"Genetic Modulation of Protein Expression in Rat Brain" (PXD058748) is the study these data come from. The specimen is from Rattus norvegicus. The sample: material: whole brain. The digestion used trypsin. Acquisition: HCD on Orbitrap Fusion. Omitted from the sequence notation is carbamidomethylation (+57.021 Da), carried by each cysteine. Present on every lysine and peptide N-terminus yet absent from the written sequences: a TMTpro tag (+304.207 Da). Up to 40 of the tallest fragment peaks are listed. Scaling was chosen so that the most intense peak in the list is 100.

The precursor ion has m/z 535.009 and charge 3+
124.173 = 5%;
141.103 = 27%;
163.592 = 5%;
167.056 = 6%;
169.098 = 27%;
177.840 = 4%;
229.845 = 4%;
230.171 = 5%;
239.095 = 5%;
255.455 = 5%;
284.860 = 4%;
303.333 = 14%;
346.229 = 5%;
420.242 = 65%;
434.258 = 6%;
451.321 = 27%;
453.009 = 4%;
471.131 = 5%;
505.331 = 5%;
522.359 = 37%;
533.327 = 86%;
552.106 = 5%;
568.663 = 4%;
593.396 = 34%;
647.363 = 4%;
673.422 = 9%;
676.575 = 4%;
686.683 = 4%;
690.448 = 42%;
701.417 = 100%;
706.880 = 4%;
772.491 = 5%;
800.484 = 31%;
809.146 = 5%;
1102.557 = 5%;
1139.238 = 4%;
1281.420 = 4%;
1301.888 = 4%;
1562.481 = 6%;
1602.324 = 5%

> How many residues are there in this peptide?
10 amino acid residues.

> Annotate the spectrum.
m/z 701.417: b4
m/z 533.327: b2
m/z 420.242: b1
m/z 690.448: y4
m/z 522.359: y2
m/z 593.396: y3
m/z 800.484: b5
m/z 141.103: internal PA-CO
m/z 451.321: y1
m/z 169.098: internal PA
m/z 673.422: y4-NH3
m/z 505.331: a2
m/z 772.491: a5

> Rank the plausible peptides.
1. DIPAVLPAAK 99%

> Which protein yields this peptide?
Protein YIPF3 (Yipf3, Q6TUD4), residues 318 to 327.

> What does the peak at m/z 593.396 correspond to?
The m/z 593.396 peak is y3, meaning the last 3 residues (AAK), charge 1+.

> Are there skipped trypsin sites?
No missed cleavages.

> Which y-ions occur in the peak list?
y1, y2, y3 and y4.